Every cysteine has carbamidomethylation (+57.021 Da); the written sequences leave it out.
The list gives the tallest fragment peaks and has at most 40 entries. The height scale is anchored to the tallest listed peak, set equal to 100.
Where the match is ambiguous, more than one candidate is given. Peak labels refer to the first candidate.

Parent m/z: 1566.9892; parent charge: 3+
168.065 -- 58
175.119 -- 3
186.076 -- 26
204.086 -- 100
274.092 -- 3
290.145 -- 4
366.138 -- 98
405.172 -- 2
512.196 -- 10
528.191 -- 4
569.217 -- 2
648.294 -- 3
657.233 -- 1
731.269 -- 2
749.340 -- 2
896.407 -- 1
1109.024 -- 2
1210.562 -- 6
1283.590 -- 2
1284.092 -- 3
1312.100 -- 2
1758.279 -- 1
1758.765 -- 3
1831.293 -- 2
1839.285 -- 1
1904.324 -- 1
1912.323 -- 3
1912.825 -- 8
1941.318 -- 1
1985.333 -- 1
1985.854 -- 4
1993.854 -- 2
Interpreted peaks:
175.119: y1
290.145: y2
405.172: y3
648.294: y6
749.340: y7
896.407: y8
168.065: ox HexNAc-2H2O
186.076: ox HexNAc-H2O
204.086: ox HexNAc
274.092: ox NeuAc-H2O
366.138: ox HexHexNAc
528.191: ox Hex2HexNAc
657.233: ox HexHexNAcNeuAc
1109.024: Y0++
1210.562: Y1++
1312.100: Y2++
Assignment: SLGSGGSVSQLFSNFTGSVDDR with an N-glycan of about 2482 Da, composition not settled (90%)
Precursor neutral mass: 4697.946 Da

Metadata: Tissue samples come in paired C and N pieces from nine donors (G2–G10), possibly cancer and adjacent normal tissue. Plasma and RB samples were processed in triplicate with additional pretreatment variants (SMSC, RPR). The protease used was trypsin. Dissociation method: HCD.